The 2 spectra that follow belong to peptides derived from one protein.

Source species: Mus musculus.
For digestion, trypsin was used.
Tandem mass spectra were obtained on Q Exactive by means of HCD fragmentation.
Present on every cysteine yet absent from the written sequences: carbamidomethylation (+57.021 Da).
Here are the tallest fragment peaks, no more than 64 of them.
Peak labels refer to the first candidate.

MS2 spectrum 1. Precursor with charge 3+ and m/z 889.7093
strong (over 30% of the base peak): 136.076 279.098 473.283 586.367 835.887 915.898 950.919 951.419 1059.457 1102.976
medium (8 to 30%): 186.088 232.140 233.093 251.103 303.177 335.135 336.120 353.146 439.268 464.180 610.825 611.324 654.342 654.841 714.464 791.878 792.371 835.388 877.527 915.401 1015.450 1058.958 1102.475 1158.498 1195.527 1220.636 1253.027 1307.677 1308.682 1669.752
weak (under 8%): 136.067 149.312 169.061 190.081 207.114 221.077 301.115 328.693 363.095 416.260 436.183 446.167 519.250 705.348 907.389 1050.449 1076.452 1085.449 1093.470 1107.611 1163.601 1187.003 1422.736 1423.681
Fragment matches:
136.076	Imm-Y
186.088	internal-GQ
232.140	y2
251.103	a2
279.098	b2
301.115	internal-DGQ
303.177	y3
336.120	b3
363.095	internal-SCD
416.260	y4
436.183	a4
439.268	y8 2+
446.167	b4-H2O
464.180	b4
473.283	y5
586.367	y6
610.825	y13 2+
611.324	y13 2+ M+1
654.342	y14 2+
654.841	y14 2+ M+1
714.464	y7
791.878	y16 2+
835.388	y17 2+
877.527	y8
915.401	y18 2+
915.898	y18 2+ M+1
950.919	y19 2+
951.419	y19 2+ M+1
1015.450	y20 2+
1050.449	y21-NH3 2+
1058.958	y21 2+
1093.470	y22-H2O 2+
1102.475	y22 2+
1220.636	y13
1307.677	y14
1308.682	y14 M+1
1669.752	y17
Putative peptide: YDGQSSEACSCDSGGGGDYKLGLAGR [high]

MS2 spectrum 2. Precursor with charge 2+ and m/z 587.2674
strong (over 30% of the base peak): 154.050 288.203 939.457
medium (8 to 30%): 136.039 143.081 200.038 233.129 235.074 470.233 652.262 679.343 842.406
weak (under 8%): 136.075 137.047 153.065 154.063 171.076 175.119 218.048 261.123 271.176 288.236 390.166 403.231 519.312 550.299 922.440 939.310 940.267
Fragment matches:
136.075	Imm-Y
171.076	b2-CH4SO
175.119	y1
233.129	internal-PY-CO
235.074	b2
261.123	internal-PY
271.176	y2-NH3
288.203	y2
390.166	internal-PYE
403.231	y3
470.233	y7 2+
550.299	y4
652.262	internal-PYEFD
679.343	y5
842.406	y6
922.440	y7-NH3
939.457	y7
Putative peptide: SM(ox)PYEFDIR [high]

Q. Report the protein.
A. Extracellular sulfatase Sulf-2 (Sulf2, Q8CFG0).

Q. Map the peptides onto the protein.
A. SMPYEFDIR (332-340), YDGQSSEACSCDSGGGGDYKLGLAGR (499-524).

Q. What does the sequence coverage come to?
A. 35 of 875 residues, which is 4%.